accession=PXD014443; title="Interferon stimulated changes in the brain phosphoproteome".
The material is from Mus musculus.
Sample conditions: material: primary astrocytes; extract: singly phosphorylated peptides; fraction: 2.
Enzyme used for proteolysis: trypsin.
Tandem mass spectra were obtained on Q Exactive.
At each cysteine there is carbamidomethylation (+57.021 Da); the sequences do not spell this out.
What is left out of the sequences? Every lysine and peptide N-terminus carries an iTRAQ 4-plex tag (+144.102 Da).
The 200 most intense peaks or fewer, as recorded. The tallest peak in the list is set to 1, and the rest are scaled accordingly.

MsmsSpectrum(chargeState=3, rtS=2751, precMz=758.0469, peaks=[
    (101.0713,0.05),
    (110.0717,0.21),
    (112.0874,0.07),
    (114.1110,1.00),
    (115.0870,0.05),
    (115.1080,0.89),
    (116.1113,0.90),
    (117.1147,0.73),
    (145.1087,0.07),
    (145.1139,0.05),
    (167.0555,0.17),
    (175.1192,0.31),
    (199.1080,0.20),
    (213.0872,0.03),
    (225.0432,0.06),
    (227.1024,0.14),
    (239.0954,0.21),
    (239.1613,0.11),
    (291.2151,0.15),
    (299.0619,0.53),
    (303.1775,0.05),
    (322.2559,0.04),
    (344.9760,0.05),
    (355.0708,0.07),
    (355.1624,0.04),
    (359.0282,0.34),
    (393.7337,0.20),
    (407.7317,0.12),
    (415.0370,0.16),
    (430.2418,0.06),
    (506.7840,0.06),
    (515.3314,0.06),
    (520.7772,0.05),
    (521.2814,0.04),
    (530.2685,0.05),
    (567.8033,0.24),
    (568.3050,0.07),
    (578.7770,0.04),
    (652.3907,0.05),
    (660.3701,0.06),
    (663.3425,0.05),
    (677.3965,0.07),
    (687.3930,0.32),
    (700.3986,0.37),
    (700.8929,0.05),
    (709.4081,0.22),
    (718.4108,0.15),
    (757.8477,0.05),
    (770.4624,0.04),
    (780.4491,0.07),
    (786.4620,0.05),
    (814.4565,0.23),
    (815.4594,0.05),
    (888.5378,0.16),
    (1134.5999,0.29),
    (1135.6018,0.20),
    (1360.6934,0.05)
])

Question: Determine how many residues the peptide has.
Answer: A total of 17 residues.

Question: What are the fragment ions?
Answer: 175.12 [y1+ +R], 303.18 [y2+ +Q], 515.33 [y4+ +VI], 652.39 [y5+ +H], 780.45 [y6+ +Q], 1134.60 [y9+ +PEQ], 567.80 [y9++], 1360.69 [y11+ +PE], 677.40 [b5-H3PO4+], 814.46 [b6-H3PO4+], 407.73 [b6-H3PO4++], 520.78 [b8-H3PO4++], 355.16 [internal PEQ], 101.07 [immonium Q], 110.07 [immonium H], 112.09 [immonium R-NH3], 145.11 [whole tag], 114.11 [reporter ion], 115.11 [reporter ion], 116.11 [reporter ion], 117.11 [reporter ion], 521.28 [b8-H3PO4++ M+1], 568.31 [y9++ M+1], 815.46 [b6-H3PO4+ M+1], 1135.60 [y9+ M+1]

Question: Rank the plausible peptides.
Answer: GRHLS(ph)HPEPEQQHVIQR
Reliability: very high, 99%
Close rivals: -